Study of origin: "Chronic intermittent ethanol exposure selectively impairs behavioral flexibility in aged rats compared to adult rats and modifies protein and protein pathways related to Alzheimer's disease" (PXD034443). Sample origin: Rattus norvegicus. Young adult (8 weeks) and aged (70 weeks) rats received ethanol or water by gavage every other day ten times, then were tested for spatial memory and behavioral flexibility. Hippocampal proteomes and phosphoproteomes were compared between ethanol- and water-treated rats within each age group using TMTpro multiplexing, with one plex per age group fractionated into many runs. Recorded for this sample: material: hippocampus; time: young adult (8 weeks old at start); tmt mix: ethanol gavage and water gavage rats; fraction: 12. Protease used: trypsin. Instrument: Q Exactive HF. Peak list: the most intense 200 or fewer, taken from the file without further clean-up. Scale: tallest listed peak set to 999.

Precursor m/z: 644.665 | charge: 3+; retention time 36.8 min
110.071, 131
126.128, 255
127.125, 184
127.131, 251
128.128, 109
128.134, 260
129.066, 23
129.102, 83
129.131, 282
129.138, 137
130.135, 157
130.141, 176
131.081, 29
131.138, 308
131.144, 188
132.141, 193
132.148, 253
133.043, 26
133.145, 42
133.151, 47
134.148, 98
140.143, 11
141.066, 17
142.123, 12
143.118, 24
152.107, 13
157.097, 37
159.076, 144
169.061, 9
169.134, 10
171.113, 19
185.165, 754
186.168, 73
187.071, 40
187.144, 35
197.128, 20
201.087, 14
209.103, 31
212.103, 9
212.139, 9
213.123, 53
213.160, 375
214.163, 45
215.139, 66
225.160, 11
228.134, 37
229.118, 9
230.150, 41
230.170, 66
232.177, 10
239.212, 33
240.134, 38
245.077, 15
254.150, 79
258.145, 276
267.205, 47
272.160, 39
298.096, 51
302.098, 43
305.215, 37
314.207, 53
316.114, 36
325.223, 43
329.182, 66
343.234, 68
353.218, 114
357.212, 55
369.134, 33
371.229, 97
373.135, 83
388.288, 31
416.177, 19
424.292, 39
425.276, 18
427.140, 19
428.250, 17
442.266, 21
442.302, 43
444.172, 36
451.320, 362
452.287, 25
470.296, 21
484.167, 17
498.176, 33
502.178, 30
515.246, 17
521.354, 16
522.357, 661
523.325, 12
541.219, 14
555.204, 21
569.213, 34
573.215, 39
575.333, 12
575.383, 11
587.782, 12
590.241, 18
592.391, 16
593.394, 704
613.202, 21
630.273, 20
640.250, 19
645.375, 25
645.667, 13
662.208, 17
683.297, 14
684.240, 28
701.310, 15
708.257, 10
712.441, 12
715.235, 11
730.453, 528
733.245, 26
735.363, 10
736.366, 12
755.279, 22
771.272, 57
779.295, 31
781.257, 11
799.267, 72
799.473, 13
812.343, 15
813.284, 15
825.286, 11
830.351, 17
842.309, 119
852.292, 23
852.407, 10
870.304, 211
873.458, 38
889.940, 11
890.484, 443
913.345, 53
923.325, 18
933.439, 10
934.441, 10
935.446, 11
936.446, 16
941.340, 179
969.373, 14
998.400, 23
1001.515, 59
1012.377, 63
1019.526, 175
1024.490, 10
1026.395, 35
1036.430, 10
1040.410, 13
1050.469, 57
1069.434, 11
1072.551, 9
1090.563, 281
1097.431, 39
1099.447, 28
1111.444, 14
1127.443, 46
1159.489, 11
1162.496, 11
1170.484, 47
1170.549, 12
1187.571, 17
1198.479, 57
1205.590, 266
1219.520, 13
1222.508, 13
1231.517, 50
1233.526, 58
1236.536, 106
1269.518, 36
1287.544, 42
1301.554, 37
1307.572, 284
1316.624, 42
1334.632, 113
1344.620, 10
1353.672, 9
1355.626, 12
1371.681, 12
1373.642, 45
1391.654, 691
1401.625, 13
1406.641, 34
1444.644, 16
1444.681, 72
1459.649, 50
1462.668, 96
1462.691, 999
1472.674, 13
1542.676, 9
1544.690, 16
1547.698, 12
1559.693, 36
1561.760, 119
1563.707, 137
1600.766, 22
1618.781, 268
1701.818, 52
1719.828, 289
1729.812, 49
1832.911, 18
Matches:
  VLTGVAGEDAEC[Carbamidomethyl]HAAK[TMTpro], 99%
Modified residues: carbamidomethylation on C12 and a TMTpro tag on K16; Chemical formula: C75[13C]7H135N21[15N]2O28S; Calculated monoisotopic mass: 1930.9743 Da; Intensity explained: 77%; Cleavages seen: 15 of 15; Neutral mass: 1930.973 Da; Order taken from the database: none
Annotation:
m/z 1462.691: y(11)
m/z 185.165: a(2)
m/z 593.394: y(3)
m/z 1391.654: y(10)
m/z 522.357: y(2)
m/z 730.453: y(4)
m/z 890.484: y(5)
m/z 213.160: b(2)
m/z 451.320: y(1)
m/z 131.138: tag reporter
m/z 1719.828: y(14)
m/z 129.131: tag reporter
m/z 1090.563: y(7)
m/z 258.145: int TGV
m/z 1618.781: y(13)
m/z 1205.590: y(8)
m/z 128.134: tag reporter
m/z 126.128: tag reporter
m/z 132.148: tag reporter
m/z 127.131: tag reporter
m/z 132.141: tag reporter
m/z 131.144: tag reporter
m/z 127.125: tag reporter
m/z 130.141: tag reporter
m/z 1019.526: y(6)
m/z 130.135: tag reporter
m/z 159.076: int TG
m/z 129.138: tag reporter
m/z 110.071: Imm-H
m/z 1561.760: y(12)
m/z 353.218: b(4)-H2O
m/z 1334.632: y(9)
m/z 128.128: tag reporter
m/z 134.148: tag reporter
m/z 371.229: b(4)
m/z 373.135: int AGED
m/z 129.102: int GV-CO
m/z 254.150: int LTG-H2O
m/z 186.168: a(2) isotope
m/z 1444.681: y(11)-H2O
m/z 343.234: a(4)
m/z 215.139: int LT
m/z 329.182: int TGVA
m/z 1001.515: y(6)-H2O
m/z 314.207: b(3)
m/z 1701.818: y(14)-H2O
m/z 298.096: int C[Carbamidomethyl]H
m/z 133.151: tag reporter
m/z 214.163: b(2) isotope
m/z 1373.642: y(10)-H2O
m/z 302.098: int GED
m/z 442.302: a(5)
m/z 1316.624: y(9)-H2O
m/z 133.145: tag reporter
m/z 187.071: int GE
m/z 272.160: int LTG
m/z 240.134: int TGV-H2O
m/z 873.458: y(5)-NH3
m/z 228.134: int GVA
m/z 305.215: whole tag
m/z 157.097: int GV
m/z 316.114: int EDA
m/z 187.144: int LT-CO
m/z 369.134: int C[Carbamidomethyl]HA
m/z 498.176: int AEC[Carbamidomethyl]H
m/z 209.103: int HA
m/z 131.081: int TG-CO
m/z 133.043: Imm-C(cam)
m/z 452.287: b(5)-H2O
m/z 143.118: int VA-CO
m/z 129.066: int AG
m/z 1600.766: y(13)-H2O
m/z 470.296: b(5)
m/z 197.128: int LT-H2O
m/z 427.140: int EC[Carbamidomethyl]H
m/z 171.113: int VA
m/z 1832.911: y(15)
m/z 1187.571: y(8)-H2O
m/z 141.066: int TG-H2O
m/z 245.077: int ED
m/z 201.087: int AE
m/z 712.441: y(4)-H2O
m/z 523.325: b(6)-H2O
m/z 575.383: y(3)-H2O
m/z 1024.490: b(11)-H2O
m/z 169.061: int GE-H2O
m/z 1072.551: y(7)-H2O